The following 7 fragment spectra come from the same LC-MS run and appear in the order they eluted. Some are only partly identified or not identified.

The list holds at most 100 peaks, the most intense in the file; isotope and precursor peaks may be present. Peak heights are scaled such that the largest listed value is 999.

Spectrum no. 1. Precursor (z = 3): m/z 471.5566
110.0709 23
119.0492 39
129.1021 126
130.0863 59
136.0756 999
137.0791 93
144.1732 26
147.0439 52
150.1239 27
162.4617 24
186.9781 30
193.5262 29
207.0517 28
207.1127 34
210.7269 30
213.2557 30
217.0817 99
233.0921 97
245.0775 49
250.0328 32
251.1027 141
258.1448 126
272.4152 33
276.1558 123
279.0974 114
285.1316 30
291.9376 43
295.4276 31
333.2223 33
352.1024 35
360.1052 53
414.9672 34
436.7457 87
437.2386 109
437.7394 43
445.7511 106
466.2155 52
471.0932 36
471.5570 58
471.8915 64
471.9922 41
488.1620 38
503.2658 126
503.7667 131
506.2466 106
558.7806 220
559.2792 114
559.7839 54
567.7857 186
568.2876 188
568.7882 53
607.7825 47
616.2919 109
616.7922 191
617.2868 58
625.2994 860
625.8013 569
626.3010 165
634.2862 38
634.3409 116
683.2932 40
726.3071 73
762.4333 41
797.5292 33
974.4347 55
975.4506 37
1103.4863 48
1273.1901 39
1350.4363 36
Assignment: YDEDQKKTEEK
Probability correct: 99%
PTMs: none
Mass error: +0.9 ppm
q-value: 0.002
Observed mass: 1411.648 Da
Residues whose order the peaks leave open: T8-E9, E10-K11
Annotated peaks: 276.16 y2 | 506.25 y4 | 634.34 y5 | 762.43 y6 | 445.75 y7++ | 503.27 y8++ | 567.79 y9++ | 625.30 y10++ | 279.10 b2 | 129.10 y1-H2O | 130.09 y1-NH3 | 258.14 y2-H2O | 436.75 y7-H2O++ | 437.24 y7-NH3++ | 558.78 y9-H2O++ | 616.29 y10-H2O++ | 616.79 y10-NH3++ | 251.10 a2 | 471.56 parent+++ | 217.08 internal DE-CO | 245.08 internal DE | 360.11 internal DED | 488.16 internal DEDQ | 136.08 immonium Y | 137.08 immonium Y isotope | 437.74 y7-NH3++ isotope | 471.89 parent+++ isotope | 503.77 y8++ isotope | 559.28 y9-H2O++ isotope | 559.78 y9-H2O++ 2nd isotope | 568.29 y9++ isotope | 568.79 y9++ 2nd isotope | 625.80 y10++ isotope | 626.30 y10++ 2nd isotope

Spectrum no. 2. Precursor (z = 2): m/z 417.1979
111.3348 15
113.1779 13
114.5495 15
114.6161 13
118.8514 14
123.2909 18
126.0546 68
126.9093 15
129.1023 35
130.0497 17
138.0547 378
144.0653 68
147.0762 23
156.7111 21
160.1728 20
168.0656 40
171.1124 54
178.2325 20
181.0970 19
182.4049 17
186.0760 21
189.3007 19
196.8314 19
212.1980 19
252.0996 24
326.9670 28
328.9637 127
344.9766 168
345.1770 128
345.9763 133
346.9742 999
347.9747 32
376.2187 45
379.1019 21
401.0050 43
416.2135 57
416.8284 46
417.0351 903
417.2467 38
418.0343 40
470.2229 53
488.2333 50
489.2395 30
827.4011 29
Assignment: none found
Observed mass: 832.381 Da

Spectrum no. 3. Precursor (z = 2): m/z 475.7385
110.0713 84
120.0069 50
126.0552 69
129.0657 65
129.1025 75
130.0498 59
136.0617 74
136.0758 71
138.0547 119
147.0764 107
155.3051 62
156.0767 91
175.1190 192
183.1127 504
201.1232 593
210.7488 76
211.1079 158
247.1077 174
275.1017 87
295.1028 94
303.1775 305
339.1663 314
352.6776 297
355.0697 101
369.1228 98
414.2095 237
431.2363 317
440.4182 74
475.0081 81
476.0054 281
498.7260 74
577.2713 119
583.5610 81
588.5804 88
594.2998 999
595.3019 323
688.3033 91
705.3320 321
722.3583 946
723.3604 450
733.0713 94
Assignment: EVQYQQR
Probability correct: 95%
PTMs: none
Mass error: +0.7 ppm
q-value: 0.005
Observed mass: 949.462 Da
Residues whose order the peaks leave open: E1-V2
Annotated peaks: 175.12 y1 | 303.18 y2 | 431.24 y3 | 594.30 y4 | 722.36 y5 | 414.21 y3-NH3 | 577.27 y4-NH3 | 705.33 y5-NH3 | 211.11 b2-H2O | 339.17 b3-H2O | 201.12 a2 | 136.08 immonium Y | 595.30 y4 isotope | 723.36 y5 isotope

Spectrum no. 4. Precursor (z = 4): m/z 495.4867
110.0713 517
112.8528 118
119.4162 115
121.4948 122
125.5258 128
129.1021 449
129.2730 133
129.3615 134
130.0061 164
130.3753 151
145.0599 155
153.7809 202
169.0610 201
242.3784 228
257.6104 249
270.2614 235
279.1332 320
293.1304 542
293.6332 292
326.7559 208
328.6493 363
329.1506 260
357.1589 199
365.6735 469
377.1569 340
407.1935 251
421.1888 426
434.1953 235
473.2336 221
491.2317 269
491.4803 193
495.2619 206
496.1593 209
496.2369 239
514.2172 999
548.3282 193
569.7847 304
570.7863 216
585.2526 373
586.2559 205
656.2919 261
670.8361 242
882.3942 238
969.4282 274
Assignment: no peptide assigned
Observed mass: 1977.918 Da

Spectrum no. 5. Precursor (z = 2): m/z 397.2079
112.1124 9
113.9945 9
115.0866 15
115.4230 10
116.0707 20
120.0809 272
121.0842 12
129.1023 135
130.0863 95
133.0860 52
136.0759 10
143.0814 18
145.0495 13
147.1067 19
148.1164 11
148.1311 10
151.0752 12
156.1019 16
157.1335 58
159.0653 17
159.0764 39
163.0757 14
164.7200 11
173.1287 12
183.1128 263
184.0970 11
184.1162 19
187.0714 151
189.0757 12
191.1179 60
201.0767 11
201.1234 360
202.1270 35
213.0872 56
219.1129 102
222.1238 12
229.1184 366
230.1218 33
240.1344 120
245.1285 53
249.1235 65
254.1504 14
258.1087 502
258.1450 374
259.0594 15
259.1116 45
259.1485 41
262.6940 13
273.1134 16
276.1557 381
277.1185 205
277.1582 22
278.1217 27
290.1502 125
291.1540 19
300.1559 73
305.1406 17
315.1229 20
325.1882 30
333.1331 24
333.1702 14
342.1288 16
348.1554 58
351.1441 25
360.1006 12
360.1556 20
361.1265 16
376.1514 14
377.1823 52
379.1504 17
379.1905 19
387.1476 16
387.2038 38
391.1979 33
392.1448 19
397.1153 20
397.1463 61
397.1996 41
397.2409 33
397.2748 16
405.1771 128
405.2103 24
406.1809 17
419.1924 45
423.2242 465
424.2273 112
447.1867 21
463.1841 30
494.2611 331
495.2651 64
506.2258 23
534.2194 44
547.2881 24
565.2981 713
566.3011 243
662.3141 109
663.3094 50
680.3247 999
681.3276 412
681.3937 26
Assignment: LDAAFEK
Probability correct: 90%
PTMs: none
Mass error: -0.7 ppm
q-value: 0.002
Observed mass: 792.401 Da
Residues whose order the peaks leave open: E6-K7
Annotated peaks: 276.16 y2 | 423.22 y3 | 494.26 y4 | 565.30 y5 | 680.32 y6 | 229.12 b2 | 300.16 b3 | 129.10 y1-H2O | 130.09 y1-NH3 | 258.15 y2-H2O | 405.21 y3-H2O | 547.29 y5-H2O | 662.31 y6-H2O | 201.12 a2 | 115.09 internal AA-CO | 143.08 internal AA | 159.08 internal DA-CO | 187.07 internal DA | 191.12 internal AF-CO | 219.11 internal AF | 249.12 internal FE-CO | 258.11 internal DAA | 277.12 internal FE | 290.15 internal AAF | 348.16 internal AFE | 405.18 internal DAAF | 419.19 internal AAFE | 120.08 immonium F | 121.08 immonium F isotope | 202.13 a2 isotope | 230.12 b2 isotope | 259.11 internal DAA isotope | 259.15 y2-H2O isotope | 277.16 y2 isotope | 278.12 internal FE isotope | 291.15 internal AAF isotope | 406.18 internal DAAF isotope | 424.23 y3 isotope | 495.27 y4 isotope | 566.30 y5 isotope | 681.33 y6 isotope

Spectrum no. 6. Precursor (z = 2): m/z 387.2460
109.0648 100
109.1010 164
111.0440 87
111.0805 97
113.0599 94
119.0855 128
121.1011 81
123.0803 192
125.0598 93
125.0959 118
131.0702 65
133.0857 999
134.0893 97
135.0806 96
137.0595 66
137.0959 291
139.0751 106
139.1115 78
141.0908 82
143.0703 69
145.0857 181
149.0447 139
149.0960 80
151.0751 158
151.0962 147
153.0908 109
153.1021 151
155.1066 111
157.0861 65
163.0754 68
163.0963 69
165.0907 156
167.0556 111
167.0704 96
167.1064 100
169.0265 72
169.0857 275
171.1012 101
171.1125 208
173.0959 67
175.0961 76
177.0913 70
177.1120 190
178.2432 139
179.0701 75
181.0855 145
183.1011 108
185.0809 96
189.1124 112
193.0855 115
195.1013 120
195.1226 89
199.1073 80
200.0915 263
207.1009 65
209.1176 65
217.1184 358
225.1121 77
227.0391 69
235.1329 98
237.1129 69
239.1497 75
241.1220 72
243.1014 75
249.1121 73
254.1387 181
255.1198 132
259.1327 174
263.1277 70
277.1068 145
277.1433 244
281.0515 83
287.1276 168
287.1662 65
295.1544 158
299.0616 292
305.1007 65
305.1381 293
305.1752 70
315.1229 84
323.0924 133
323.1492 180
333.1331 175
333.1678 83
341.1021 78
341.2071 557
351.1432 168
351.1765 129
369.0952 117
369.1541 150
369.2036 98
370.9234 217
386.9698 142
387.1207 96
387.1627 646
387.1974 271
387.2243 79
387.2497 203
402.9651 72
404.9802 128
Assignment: unidentified
Observed mass: 772.477 Da

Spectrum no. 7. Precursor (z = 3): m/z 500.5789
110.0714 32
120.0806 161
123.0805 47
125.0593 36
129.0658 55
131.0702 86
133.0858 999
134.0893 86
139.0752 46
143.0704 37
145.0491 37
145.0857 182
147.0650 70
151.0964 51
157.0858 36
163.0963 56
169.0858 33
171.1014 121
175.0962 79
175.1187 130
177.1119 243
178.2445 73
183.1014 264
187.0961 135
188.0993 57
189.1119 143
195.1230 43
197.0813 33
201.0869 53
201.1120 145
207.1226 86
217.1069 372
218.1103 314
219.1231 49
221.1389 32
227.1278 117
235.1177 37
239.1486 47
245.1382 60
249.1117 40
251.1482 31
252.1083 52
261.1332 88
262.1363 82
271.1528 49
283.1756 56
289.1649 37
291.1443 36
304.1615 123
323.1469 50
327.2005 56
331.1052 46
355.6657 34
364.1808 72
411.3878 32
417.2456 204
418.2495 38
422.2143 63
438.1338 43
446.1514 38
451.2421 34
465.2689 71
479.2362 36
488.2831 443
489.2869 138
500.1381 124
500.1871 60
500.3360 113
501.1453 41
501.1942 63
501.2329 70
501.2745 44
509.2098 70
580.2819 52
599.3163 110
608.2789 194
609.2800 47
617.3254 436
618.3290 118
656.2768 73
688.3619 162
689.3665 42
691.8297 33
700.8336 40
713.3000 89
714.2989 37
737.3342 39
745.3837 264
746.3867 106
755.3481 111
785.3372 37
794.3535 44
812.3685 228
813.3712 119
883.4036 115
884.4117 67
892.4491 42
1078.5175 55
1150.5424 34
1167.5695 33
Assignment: none found
Observed mass: 1498.715 Da

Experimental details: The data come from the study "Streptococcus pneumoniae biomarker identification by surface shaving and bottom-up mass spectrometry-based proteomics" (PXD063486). In terms of species, the sample is from Streptococcus pneumoniae. Surface proteomics of 11 genetically diverse clinical Streptococcus pneumoniae strains, selected by pan-genome analysis, to find species-specific protein and peptide biomarkers for diagnostics and treatment targets. Each strain was surface-shaved with trypsin in three biological replicates and analysed by label-free LC-MS/MS. Conditions of this sample: strain: CCUG 17113; material: intact cells (surface-shaved peptides); medium: Columbia agar with 5% horse blood; time: 18 h (stationary phase); extract: trypsin surface shaving; method: Orbitrap Fusion Lumos, DDA. Cleavage enzyme: trypsin.